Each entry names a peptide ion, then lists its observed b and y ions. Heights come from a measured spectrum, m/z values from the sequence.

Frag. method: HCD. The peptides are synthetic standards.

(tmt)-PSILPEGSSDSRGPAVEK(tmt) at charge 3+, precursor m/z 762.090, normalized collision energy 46
327.223	4	b1
376.276	39	y1
414.255	100	b2
415.253	11	y6 2+
505.318	37	y2
527.339	69	b3
536.819	33	y8 2+
604.387	22	y3
640.423	46	b4
675.424	12	y4
772.477	14	y5
822.923	7	y14 2+
829.498	20	y6
866.518	8	b6
1072.631	8	y8
1644.839	4	y14

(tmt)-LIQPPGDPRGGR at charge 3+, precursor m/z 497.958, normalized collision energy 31
271.662	100	y5 2+
289.162	1	y3
343.254	2	b1
454.738	1	y9 2+
456.338	5	b2
542.316	2	y5
584.397	13	b3
950.551	21	b7

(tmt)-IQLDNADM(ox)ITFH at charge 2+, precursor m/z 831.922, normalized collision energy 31
156.077	100	y1
303.145	40	y2
343.254	13	b1
404.193	24	y3
471.313	13	b2
517.277	5	y4
584.397	12	b3
664.312	6	y5
699.424	23	b4
813.467	9	b5
884.504	13	b6
964.419	2	y8
999.531	45	b7
1146.566	17	b8
1259.650	9	b9
1360.698	8	b10
1507.766	5	b11

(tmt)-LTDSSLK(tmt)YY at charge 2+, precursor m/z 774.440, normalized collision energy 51
343.254	50	b1
345.145	3	y2
444.302	19	b2
559.329	100	b3
646.361	38	b4
702.402	7	y3
733.393	28	b5
846.477	5	b6

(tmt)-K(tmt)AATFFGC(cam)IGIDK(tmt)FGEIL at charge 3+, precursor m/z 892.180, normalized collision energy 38
132.102	2	y1
245.186	12	y2
294.218	9	b1 2+
329.736	14	b2 2+
365.255	33	b3 2+
415.779	85	b4 2+
489.313	96	b5 2+
562.847	59	b6 2+
582.347	2	y8 2+
587.428	21	b1
591.358	75	b7 2+
658.465	9	b2
671.373	100	b8 2+
727.915	25	b9 2+
729.502	15	b3
756.426	37	b10 2+
812.968	5	b11 2+
830.550	20	b4
870.481	12	b12 2+
935.576	32	y6
977.618	19	b5
1049.110	3	b13 2+
1050.603	25	y7
1124.687	12	b6
1163.687	8	y8
1181.708	14	b7
1215.677	5	b16 2+
1220.709	40	y9
1333.793	9	y10
1341.739	11	b8
1511.844	2	b10
1550.845	5	y12
1739.955	2	b12

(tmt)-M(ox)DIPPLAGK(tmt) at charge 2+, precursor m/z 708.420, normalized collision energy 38
357.739	4	y5 2+
376.276	12	y1
377.206	4	b1
406.266	22	y6 2+
433.297	23	y2
492.233	41	b2
504.334	20	y3
605.317	20	b3
617.418	7	y4
702.369	2	b4
714.471	28	y5
811.524	100	y6
924.608	13	y7
1039.635	5	y8